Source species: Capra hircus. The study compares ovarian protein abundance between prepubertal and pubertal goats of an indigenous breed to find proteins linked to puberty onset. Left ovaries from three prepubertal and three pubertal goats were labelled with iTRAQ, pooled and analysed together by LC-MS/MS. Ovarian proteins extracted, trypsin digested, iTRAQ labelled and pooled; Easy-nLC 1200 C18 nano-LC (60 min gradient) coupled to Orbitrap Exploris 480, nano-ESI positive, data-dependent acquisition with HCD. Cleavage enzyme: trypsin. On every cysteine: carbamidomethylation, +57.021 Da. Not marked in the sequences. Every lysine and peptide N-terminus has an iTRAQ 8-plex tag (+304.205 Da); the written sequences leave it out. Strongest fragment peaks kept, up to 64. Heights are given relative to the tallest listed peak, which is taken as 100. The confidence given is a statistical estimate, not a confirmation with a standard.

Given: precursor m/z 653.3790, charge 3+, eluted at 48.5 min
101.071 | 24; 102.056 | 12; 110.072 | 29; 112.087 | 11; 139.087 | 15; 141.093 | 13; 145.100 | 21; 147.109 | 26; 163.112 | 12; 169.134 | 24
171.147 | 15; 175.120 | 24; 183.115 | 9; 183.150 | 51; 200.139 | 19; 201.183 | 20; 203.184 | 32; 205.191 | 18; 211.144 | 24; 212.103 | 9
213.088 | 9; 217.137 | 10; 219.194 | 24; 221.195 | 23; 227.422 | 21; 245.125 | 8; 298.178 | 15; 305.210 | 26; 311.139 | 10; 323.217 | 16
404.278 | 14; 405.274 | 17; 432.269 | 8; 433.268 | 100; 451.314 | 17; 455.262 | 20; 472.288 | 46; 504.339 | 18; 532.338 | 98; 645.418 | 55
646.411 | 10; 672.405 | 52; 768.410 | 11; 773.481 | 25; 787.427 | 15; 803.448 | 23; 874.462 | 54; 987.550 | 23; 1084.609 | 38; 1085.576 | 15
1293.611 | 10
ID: QVIQTPLSDSLPISR
Confidence in the match: 99%
Molecular formula: C79[13C]7H148N23[15N]O27
Calculated monoisotopic mass: 1957.1151 Da
Precursor mass error: +0.0 ppm
Intensity explained: 60%
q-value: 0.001
Order not fixed by the main ion series: S10-L11, P12-S14
Ions assigned:
101.071: immonium Q
112.087: immonium R-NH3
175.120: y1+
183.150: internal PL-CO
211.144: internal PL
245.125: y2-NH3+
298.178: internal PLS
305.210: whole tag
405.274: a1+
433.268: b1+
455.262: y4-NH3+
472.288: y4+
504.339: a2+
532.338: b2+
645.418: b3+
672.405: y6+
773.481: b4+
787.427: y7+
874.462: y8+
987.550: y9+
1084.609: y10+